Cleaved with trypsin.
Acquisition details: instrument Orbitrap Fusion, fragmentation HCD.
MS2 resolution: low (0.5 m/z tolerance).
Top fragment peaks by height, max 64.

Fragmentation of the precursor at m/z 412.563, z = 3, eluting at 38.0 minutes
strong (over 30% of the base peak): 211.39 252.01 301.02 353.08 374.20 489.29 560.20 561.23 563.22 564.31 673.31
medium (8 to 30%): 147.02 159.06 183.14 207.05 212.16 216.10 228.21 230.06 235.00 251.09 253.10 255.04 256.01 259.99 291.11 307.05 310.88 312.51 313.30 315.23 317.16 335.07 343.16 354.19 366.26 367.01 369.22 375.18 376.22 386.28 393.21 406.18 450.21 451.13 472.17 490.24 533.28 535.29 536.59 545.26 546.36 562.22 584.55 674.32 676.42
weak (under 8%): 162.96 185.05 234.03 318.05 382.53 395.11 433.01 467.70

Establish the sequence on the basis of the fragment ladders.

The precursor at m/z 412.563, charge 3+, has a neutral mass of 1234.667 Da.

y ladder, read from the C-terminal end, beginning with water plus a proton (19.018):
y1 147.02: +128.00 = K/Q
y3 317.16: +170.14 = perhaps A + V, or G + L/I (order unknown)
y4 374.20: +57.04 = G
y5 489.29: +115.09 = D
y6 560.20: +70.91 = A
y7 673.31: +113.11 = L/I
Taking the last y ion from MH+ leaves 562.36 = a stretch that the mass alone does not identify

The b series is read from the N-terminus and starts from a proton (1.007):
b2 252.01: +251.00 = perhaps H + N (order unknown)
b3 353.08: +101.07 = T
b4 450.21: +97.13 = P
b5 563.22: +113.01 = L/I

Reading, N- to C-terminus: <251.00>TPLLADG<170.14>(K/Q) (unresolved stretches are given as masses). Each L may be isoleucine.

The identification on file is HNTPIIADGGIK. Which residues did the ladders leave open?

HN accounts for the 251.00 gap (calc. 251.102).
GI accounts for the 170.14 gap (calc. 170.106).
Calculated mass 1234.667 Da; observed 1234.667 Da.

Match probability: 0.99
Interpreted peaks: y1 147.02; b2-H2O 234.03; b2-NH3 235.00; b2 252.01; y3 317.16; b3-H2O 335.07; b3 353.08; b3+i 354.19; y4 374.20; y4+i 375.18; b4 450.21; b4+i 451.13; y5-NH3 472.17; y5 489.29; b11^2 or b5-H2O 545.26; y6 560.20; y6+i 561.23; b5 563.22; b5+i 564.31; y7 673.31; y7+i 674.32